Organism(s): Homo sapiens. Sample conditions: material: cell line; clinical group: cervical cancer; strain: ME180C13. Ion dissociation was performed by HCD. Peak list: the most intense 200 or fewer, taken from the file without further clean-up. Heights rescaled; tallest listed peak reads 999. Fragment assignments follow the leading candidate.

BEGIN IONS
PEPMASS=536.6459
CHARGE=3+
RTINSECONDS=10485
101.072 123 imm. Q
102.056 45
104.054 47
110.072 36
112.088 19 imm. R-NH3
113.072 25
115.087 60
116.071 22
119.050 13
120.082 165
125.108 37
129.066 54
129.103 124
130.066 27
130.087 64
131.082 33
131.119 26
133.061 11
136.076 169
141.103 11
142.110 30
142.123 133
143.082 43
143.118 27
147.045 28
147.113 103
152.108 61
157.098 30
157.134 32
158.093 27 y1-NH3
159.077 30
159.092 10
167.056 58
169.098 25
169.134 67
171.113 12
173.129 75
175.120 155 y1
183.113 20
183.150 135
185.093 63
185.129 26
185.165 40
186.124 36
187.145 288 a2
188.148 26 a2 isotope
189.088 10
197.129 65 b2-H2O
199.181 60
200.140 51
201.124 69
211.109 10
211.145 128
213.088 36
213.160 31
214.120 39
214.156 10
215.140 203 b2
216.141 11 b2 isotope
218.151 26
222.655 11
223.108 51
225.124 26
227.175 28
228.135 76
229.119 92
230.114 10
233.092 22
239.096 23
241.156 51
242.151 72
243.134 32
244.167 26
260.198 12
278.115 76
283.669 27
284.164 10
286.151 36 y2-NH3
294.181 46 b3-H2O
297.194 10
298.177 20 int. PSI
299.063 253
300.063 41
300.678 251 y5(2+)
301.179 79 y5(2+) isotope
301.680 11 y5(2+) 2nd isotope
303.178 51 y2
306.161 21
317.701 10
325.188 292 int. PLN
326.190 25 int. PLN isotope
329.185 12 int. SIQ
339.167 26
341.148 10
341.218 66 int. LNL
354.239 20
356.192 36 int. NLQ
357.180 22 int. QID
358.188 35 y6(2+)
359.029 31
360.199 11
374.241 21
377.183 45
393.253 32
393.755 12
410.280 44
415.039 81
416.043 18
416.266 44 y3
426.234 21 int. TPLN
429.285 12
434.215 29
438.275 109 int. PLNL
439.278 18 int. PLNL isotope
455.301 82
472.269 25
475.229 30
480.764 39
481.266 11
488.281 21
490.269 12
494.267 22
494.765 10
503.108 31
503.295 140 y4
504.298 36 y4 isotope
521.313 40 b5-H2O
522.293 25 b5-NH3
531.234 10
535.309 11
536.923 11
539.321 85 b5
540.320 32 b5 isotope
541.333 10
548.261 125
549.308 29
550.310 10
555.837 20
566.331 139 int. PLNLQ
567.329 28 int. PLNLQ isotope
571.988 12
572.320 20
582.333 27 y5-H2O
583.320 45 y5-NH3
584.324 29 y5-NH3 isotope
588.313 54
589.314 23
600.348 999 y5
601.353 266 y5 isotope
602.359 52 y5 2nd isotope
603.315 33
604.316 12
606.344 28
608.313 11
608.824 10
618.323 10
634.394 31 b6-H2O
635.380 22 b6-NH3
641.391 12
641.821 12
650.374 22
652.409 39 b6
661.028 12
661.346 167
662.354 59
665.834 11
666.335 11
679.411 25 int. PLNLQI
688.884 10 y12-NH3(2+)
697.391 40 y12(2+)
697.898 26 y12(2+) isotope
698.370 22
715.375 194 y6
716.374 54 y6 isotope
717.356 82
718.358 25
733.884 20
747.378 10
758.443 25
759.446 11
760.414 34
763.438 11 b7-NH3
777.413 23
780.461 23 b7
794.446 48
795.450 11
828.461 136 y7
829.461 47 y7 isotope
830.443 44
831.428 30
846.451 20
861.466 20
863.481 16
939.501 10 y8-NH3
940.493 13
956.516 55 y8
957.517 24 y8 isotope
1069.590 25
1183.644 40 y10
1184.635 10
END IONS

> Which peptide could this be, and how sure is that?
- LTPLNLQIDPSIQR [high]

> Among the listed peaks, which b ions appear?
b2, b5, b6 and b7.

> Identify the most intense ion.
m/z 600.348 corresponds to y5, i.e. the last 5 residues (PSIQR), charge 1+.

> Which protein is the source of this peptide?
Keratin, type II cytoskeletal 5 (KRT5, P13647), residues 150 to 163.

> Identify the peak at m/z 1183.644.
The signal at m/z 1183.644 corresponds to y10, namely the last 10 residues (NLQIDPSIQR), charge 1+.